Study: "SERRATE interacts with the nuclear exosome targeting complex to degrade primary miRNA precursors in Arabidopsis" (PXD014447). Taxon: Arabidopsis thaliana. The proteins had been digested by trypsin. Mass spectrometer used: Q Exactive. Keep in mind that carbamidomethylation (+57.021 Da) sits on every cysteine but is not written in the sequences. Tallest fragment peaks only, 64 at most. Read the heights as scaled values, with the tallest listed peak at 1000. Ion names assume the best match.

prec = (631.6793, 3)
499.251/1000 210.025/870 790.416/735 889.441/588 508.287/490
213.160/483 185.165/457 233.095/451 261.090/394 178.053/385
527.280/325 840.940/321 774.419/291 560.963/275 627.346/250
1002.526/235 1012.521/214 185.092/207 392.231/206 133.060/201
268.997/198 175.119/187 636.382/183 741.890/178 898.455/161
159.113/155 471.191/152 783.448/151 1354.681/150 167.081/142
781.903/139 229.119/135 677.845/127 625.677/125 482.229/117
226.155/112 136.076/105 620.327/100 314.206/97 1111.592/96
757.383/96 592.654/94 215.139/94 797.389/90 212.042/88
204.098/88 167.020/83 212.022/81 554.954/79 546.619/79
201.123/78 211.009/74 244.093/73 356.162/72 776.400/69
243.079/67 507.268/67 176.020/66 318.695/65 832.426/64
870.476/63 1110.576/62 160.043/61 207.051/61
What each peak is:
mz,ion
136.076,imm(Y)
175.119,y1
185.165,a2
213.160,b2
314.206,b3
318.695,y5(2+)
392.231,y6(2+)
508.287,y4
527.280,y13(3+)
560.963,y14(3+)
620.327,y10(2+)
625.677,prec-18(3+)
636.382,y5
677.845,y11(2+)
741.890,y12(2+)
781.903,y13-17(2+)
783.448,y6
790.416,y13(2+)
832.426,y14-17(2+)
840.940,y14(2+)
1012.521,y8
1110.576,b10
1111.592,y9
1354.681,y11
Top candidate: VLTPKDQVNDFKGYIR
Assignment confidence: firm
Modifications: none | Precursor mass error: +0.2 ppm | Share of listed intensity explained: 41% | Cleavages seen: 11 of 15 | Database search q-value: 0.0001 | Precursor neutral mass: 1892.016 Da
Another precursor seems to contribute: EMIDFKPPTAN (2+, m/z 631.81): y1 133.060, y2 204.098, b2 261.090, y5 499.251, y6 627.346, y7 774.419, y8 889.441, y9 1002.526